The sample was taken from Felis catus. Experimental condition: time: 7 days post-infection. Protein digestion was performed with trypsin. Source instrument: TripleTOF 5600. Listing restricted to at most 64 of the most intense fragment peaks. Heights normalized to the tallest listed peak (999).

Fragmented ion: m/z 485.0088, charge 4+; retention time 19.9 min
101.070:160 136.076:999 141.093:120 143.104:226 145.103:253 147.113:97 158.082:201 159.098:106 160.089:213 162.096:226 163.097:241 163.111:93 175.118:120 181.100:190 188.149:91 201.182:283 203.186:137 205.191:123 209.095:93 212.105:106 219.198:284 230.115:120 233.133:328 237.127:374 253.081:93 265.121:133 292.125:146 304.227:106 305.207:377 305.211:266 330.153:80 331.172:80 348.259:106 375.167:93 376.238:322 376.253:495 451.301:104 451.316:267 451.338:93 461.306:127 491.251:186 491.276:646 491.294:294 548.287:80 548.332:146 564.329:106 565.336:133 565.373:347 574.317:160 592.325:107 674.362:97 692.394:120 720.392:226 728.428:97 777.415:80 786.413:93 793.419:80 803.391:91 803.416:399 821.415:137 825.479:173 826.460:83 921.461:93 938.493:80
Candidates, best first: {"[+304.2054]-ADTQTYQPYNK[+304.2054]": "99%"}
Mods: an iTRAQ 8-plex tag on the N-terminus and an iTRAQ 8-plex tag on K11
Calculated monoisotopic mass: 1936.0152 Da
Precursor error: -4.7 ppm
Matched intensity: 38%
Cleavages seen: 8 of 10
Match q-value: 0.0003
Protein: Enhancer of rudimentary homolog (ERH, A0ABI7XQ66)
Position in protein: 126-136
Protein's organism: Felis catus
Precursor neutral mass: 1936.006 Da
Matched peaks: 451.316 is y(1), 728.428 is y(3), 825.479 is y(4), 376.253 is b(1), 491.276 is b(2), 592.325 is b(3), 720.392 is b(4), 821.415 is b(5), 548.332 is y(2)-NH3, 574.317 is b(3)-H2O, 803.416 is b(5)-H2O, 348.259 is a(1), 564.329 is a(3), 375.167 is internal PYN, 101.070 is Imm-Q, 136.076 is Imm-Y, 305.211 is whole tag